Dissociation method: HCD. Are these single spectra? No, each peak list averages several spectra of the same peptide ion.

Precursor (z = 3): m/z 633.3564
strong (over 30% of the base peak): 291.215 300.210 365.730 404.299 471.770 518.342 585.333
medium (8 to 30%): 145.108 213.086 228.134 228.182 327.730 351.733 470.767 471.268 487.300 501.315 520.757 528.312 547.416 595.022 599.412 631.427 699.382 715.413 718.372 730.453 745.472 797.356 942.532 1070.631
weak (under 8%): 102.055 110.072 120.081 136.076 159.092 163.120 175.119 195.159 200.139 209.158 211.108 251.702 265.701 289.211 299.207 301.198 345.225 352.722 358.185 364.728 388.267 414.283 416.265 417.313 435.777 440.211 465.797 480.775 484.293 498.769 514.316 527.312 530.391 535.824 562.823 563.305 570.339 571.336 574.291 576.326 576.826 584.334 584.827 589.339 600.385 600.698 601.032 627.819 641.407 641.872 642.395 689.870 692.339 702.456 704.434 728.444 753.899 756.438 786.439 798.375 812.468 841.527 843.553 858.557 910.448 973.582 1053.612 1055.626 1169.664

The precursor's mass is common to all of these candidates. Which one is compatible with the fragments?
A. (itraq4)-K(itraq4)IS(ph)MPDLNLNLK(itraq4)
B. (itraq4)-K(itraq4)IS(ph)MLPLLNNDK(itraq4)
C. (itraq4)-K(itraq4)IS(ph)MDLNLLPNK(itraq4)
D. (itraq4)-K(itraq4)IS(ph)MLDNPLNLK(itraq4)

A, i.e. (itraq4)-K(itraq4)IS(ph)MPDLNLNLK(itraq4). How many b and y ions does each candidate match? 15 for A, 10 for B, 7 for C and 11 for D.

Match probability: 0.99
Annotated peaks: 291.215 y1, 404.299 y2, 518.342 y3, 631.427 y4, 745.472 y5, 858.557 y6, 973.582 y7, 487.300 y7^2, 1070.631 y8, 535.824 y8^2, 417.313 b1, 209.158 b1^2, 530.391 b2, 265.701 b2^2, 520.757 b6^2, 501.315 y3-17, 728.444 y5-17, 364.728 y5-17^2, 841.527 y6-17, 1053.612 y8-17, 527.312 y8-17^2, 599.412 b3-98, 300.210 b3-98^2, 730.453 b4-98, 365.730 b4-98^2, 942.532 b6-98, 471.770 b6-98^2, 1055.626 b7-98, 528.312 b7-98^2, 1169.664 b8-98, 585.333 b8-98^2, 641.872 b9-98^2, 600.698 p-98^3, 200.139 int(LN-28), 213.086 int(PD), 228.134 int(LN), 440.211 int(PDLN), 145.108 intact tag, 601.032 p-98^3+i